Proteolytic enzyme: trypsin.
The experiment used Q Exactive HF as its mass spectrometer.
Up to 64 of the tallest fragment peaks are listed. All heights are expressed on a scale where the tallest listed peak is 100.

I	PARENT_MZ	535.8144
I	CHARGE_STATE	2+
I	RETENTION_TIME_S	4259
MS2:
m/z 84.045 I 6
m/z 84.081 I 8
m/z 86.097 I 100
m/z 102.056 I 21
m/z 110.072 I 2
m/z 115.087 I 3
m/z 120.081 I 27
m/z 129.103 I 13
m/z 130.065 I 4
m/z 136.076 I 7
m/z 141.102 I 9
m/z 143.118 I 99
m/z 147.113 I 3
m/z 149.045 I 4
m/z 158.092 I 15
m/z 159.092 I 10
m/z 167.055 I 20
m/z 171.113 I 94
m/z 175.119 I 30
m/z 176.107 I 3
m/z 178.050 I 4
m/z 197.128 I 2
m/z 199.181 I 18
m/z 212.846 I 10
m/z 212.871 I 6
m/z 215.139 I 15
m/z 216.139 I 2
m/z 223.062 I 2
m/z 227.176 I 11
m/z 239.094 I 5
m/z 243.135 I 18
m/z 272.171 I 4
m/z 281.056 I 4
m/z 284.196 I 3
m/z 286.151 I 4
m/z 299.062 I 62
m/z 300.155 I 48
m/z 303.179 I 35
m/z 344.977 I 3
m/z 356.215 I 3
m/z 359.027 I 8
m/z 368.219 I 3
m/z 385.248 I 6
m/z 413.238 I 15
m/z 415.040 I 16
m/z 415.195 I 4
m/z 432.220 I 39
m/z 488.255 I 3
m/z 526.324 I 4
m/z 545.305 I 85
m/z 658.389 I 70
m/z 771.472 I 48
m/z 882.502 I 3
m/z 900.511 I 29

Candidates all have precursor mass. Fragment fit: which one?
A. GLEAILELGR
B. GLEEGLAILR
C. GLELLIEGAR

C, sequence GLELLIEGAR.

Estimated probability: 99%
Peak assignments:
175.119,y(1)
303.179,y(3)
432.220,y(4)
545.305,y(5)
658.389,y(6)
771.472,y(7)
900.511,y(8)
171.113,b(2)
300.155,b(3)
413.238,b(4)
526.324,b(5)
158.092,y(1)-17
286.151,y(3)-17
415.195,y(4)-17
882.502,y(8)-18
143.118,a(2)
385.248,a(4)
199.181,internal LL-28
215.139,internal LE-28
227.176,internal LL
243.135,internal LE
356.215,internal LEL
84.045,E-18 immonium
86.097,L/I immonium
102.056,E immonium